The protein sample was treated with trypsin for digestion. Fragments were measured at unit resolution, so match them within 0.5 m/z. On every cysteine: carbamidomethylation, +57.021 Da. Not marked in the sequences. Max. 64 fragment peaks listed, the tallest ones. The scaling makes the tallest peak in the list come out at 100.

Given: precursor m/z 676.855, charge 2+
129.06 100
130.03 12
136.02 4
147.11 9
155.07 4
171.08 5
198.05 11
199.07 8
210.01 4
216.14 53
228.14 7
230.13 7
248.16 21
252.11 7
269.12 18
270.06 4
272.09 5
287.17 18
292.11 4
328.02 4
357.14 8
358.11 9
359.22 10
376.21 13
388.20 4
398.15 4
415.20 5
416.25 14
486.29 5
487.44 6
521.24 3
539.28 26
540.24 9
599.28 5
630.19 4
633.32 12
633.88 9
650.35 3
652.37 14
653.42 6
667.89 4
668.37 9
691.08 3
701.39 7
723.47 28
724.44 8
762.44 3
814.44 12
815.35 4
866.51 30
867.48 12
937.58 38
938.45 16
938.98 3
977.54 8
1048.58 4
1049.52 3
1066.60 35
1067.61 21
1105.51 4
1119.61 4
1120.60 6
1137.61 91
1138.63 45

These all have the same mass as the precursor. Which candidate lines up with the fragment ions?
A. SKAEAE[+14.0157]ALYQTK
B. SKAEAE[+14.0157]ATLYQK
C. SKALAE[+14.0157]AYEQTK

Result: A, SKAEAE[+14.0157]ALYQTK.

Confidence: fairly confident, 90%
Annotation: {"129.06": "y1-18", "1137.61": "y10", "216.14": "b2", "1138.63": "y10 isotope", "937.58": "y8", "1066.60": "y9", "866.51": "y7", "723.47": "y6", "539.28": "y4", "248.16": "y2", "1067.61": "y9 isotope", "269.12": "b3-18", "287.17": "b3", "938.45": "y8 isotope", "416.25": "b4", "652.37": "y5", "376.21": "y3", "867.48": "y7 isotope", "633.32": "y11^2+", "814.44": "b8", "198.05": "b2-18", "359.22": "y3-17", "147.11": "y1", "540.24": "y4 isotope", "724.44": "y6 isotope", "977.54": "b9", "701.39": "b7", "230.13": "y2-18", "1120.60": "y10-17", "653.42": "y5 isotope", "667.89": "precursor-18^2+", "388.20": "a4", "630.19": "b6", "1119.61": "y10-18", "136.02": "Y immonium", "1048.58": "y9-18", "398.15": "b4-18", "1105.51": "b10", "815.35": "b8 isotope", "521.24": "y4-18"}